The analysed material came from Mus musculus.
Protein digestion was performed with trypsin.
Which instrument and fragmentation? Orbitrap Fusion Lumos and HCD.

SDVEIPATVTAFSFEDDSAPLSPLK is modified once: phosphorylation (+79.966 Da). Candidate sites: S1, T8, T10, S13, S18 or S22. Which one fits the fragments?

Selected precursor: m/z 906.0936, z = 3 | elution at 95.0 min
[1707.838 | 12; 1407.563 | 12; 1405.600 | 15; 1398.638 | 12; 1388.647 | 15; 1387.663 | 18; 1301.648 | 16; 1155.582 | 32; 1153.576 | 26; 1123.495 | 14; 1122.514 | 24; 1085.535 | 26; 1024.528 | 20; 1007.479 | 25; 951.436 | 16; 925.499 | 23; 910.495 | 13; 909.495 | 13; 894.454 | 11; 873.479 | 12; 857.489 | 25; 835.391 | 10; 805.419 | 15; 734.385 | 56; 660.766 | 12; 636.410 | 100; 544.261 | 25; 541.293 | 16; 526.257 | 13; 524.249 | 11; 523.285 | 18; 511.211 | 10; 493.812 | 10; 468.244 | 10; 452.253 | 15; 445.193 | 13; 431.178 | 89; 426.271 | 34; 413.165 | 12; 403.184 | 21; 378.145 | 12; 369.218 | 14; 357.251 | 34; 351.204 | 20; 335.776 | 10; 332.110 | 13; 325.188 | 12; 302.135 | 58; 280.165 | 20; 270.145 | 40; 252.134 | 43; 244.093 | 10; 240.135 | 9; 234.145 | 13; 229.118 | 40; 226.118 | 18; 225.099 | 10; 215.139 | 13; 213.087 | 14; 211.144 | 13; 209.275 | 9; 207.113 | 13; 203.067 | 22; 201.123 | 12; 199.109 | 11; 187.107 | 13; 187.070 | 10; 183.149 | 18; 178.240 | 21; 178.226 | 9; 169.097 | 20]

A fit to y4 at 524.249, y6 at 734.385 and y7 at 805.419 is obtained with S22 and not with S18. Localization to S22 is in line with y6 at 734.385, y9 at 1007.479 and y10 at 1122.514; localization to S13 is not. y6 at 734.385, y9 at 1007.479 and y10 at 1122.514 will fit S22 but will not fit T10. Site = S22; peptide = SDVEIPATVTAFSFEDDSAPLS(ph)PLK.

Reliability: very strong
What each peak is: int(PA) = 169.097 | int(IP-CO) = 183.149 | int(TV) = 201.123 | b2 = 203.067 | int(IP) = 211.144 | int(VE) = 229.118 | int(PAT-H2O) = 252.134 | int(PAT) = 270.145 | b3 = 302.135 | y3 = 357.251 | int(PLS(ph)) = 378.145 | a4 = 403.184 | b4-H2O = 413.165 | y4-H3PO4 = 426.271 | b4 = 431.178 | y4 = 524.249 | b5-H2O = 526.257 | b5 = 544.261 | y6-H3PO4 = 636.410 | y6 = 734.385 | y7 = 805.419 | b9-H2O = 894.454 | y9-H3PO4 = 909.495 | y9-H3PO4 13C = 910.495 | y9 = 1007.479 | y10-H3PO4 = 1024.528 | y10 = 1122.514 | y11-H3PO4 = 1153.576 | y13-H3PO4 = 1387.663 | y12 = 1398.638